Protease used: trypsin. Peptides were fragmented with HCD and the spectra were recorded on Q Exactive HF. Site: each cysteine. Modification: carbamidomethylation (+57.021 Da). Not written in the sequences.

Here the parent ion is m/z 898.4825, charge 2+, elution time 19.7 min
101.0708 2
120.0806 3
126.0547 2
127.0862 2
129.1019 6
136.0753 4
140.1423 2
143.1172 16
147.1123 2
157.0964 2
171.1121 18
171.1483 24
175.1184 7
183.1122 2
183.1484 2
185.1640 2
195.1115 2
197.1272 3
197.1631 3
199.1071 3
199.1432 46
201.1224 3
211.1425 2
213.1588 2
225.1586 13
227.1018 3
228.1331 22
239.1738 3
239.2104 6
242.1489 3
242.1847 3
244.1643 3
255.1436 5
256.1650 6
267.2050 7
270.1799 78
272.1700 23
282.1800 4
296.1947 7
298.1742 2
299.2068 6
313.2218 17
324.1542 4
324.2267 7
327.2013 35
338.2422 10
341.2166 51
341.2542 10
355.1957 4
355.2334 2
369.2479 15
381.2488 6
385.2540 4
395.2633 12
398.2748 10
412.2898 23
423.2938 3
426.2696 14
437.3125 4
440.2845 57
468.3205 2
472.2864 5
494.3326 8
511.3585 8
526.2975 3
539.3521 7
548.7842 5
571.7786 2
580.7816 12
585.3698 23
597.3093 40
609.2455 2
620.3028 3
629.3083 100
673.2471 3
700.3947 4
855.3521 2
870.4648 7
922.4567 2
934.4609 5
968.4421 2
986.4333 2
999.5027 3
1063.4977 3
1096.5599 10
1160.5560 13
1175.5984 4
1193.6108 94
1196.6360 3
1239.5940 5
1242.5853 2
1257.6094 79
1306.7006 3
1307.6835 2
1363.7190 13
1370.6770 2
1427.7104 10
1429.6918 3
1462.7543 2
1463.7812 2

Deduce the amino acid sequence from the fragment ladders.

The precursor has m/z 898.4825 and charge 2+, which gives a neutral mass of 1794.950 Da.

y series, read from the C-terminus, starting from water plus a proton (19.018):
y1 175.1184: +156.1006 = R
y2 272.1700: +97.0516 = P
y3 385.2540: +113.0840 = L/I
y4 472.2864: +87.0324 = S
y5 585.3698: +113.0834 = L/I
y6 700.3947: +115.0249 = D
y8 934.4609: +234.0662 = tentatively M(+15.99) + S, order unknown
y9 1063.4977: +129.0368 = E
y10 1160.5560: +97.0583 = P
y11 1257.6094: +97.0534 = P
y13 1427.7104: +170.1010 = tentatively A + V, or G + L/I, order unknown
How far from the last y ion to MH+? 368.25 = a gap, not read here

The b series goes from the N-terminus, and its starting value is a proton (1.007):
b2 199.1432: +198.1359 = perhaps V + V
b3 270.1799: +71.0367 = A
b4 369.2479: +99.0680 = V
b5 426.2696: +57.0217 = G
b6 539.3521: +113.0825 = L/I
b 1096.5599: +557.2078 = a gap, not read here

That gives <gap 198.1359>AVGLPPE<gap 234.0662>DLSLPR; these steps do not settle the rest. L = Leu or Ile.

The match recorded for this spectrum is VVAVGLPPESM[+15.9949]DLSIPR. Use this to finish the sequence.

- VV: calculated 198.137, observed 198.1359
- SM[+15.9949]: calculated 234.067, observed 234.0662
Its calculated mass is 1794.955 Da, and the precursor gives 1794.950.

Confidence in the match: very strong
Ions assigned:
- 129.1019: int. VG-CO
- 143.1172: int. VA-CO
- 157.0964: int. VG
- 171.1121: int. VA
- 171.1483: a2
- 175.1184: y1
- 183.1122: int. LS-H2O
- 183.1484: int. LP-CO
- 195.1115: int. PP
- 199.1071: int. PE-CO
- 199.1432: b2
- 201.1224: int. LS
- 211.1425: int. LP
- 227.1018: int. PE
- 228.1331: int. AVG
- 242.1847: a3
- 255.1436: y2-NH3
- 270.1799: b3
- 272.1700: y2
- 298.1742: int. SIP
- 324.1542: int. PPE
- 327.2013: int. VAVG
- 341.2166: int. AVGL
- 341.2542: a4
- 369.2479: b4
- 385.2540: y3
- 398.2748: a5
- 426.2696: b5
- 472.2864: y4
- 511.3585: a6
- 539.3521: b6
- 548.7842: y10-CH4SO++
- 571.7786: y10-H2O++
- 580.7816: y10++
- 585.3698: y5
- 597.3093: y11-CH4SO++
- 620.3028: y11-H2O++
- 629.3083: y11++
- 673.2471: int. PPESM[+15.9949]D
- 700.3947: y6
- 870.4648: y8-CH4SO
- 934.4609: y8
- 999.5027: y9-CH4SO
- 1063.4977: y9
- 1096.5599: b11
- 1160.5560: y10
- 1193.6108: y11-CH4SO
- 1239.5940: y11-H2O
- 1257.6094: y11
- 1306.7006: y12-CH4SO
- 1363.7190: y13-CH4SO
- 1427.7104: y13